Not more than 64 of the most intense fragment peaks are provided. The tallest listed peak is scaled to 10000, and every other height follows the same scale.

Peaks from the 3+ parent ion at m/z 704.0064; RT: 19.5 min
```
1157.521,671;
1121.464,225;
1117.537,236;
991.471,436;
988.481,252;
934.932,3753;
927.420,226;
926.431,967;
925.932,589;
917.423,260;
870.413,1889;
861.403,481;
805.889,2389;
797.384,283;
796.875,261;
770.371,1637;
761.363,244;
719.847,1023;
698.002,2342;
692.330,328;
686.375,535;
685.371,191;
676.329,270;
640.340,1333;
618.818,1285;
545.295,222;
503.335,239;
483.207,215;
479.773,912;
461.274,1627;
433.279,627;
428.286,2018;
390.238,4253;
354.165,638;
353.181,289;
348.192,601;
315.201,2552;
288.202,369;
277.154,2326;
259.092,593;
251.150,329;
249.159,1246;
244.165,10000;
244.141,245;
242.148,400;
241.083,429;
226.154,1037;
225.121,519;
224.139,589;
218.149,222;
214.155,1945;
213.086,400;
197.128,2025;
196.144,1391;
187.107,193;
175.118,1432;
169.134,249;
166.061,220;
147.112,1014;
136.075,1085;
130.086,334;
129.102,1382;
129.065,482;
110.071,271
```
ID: QIEEATSDYDREKLQER
Probability: 99%
Modified residues: none
Formula: C87H140N26O35
Calculated monoisotopic mass: 2108.9974 Da
Error: -0.0 ppm
Intensity explained: 38%
Residues the ladder does not order: Y9-D10, R11-E16
Labelled peaks: 175.118 is y1+, 479.773 is y7++, 618.818 is y9++, 676.329 is y10++, 719.847 is y11++, 770.371 is y12++, 805.889 is y13++, 870.413 is y14++, 934.932 is y15++, 991.471 is y16++, 242.148 is b2+, 761.363 is y12-H2O++, 797.384 is y13-NH3++, 861.403 is y14-H2O++, 925.932 is y15-H2O++, 224.139 is b2-H2O+, 225.121 is b2-NH3+, 353.181 is b3-H2O+, 354.165 is b3-NH3+, 483.207 is b4-NH3+, 214.155 is a2+, 698.002 is precursor-H2O+++, 136.075 is imm(Y), 926.431 is y15-H2O++ M+1

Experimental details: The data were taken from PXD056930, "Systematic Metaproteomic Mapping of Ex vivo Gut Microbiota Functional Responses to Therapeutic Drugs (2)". Sample conditions: organism: human gut metagenome; material: feces (ex vivo cultured gut microbiota). Proteins were proteolysed with trypsin. The peptide ions were fragmented by HCD; the mass spectrometer was Orbitrap Exploris 480.